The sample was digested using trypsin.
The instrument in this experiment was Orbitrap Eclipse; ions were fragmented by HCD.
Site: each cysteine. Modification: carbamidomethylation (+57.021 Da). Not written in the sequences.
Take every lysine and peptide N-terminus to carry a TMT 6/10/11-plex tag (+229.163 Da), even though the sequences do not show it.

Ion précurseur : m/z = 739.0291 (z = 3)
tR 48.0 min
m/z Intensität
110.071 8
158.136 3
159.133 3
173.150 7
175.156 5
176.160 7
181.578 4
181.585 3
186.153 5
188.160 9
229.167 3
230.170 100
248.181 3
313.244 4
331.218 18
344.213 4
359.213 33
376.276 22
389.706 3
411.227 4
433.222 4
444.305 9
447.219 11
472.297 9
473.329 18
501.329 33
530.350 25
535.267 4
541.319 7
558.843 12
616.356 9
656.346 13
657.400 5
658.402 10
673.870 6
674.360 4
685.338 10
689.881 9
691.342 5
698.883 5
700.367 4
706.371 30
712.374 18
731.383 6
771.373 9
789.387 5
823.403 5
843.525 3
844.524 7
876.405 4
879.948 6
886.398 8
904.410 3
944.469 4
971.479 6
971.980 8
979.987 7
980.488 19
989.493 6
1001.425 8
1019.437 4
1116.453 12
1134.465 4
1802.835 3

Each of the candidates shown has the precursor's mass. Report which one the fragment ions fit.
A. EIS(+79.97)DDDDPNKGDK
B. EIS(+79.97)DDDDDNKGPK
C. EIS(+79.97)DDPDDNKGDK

Answer: B

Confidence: 0.99
Marked peaks: 230.170 is intact tag; 331.218 is a1; 359.213 is b1; 376.276 is y1; 444.305 is y4++; 472.297 is b2; 473.329 is y2; 501.329 is y5++; 530.350 is y3; 541.319 is b3-H3PO4; 558.843 is y6++; 616.356 is y7++; 656.346 is b4-H3PO4; 673.870 is y8++; 706.371 is p-H3PO4+++; 731.383 is y9++; 771.373 is b5-H3PO4; 823.403 is y11-H3PO4++; 879.948 is y12-H3PO4++; 886.398 is b6-H3PO4; 1001.425 is b7-H3PO4; 1116.453 is b8-H3PO4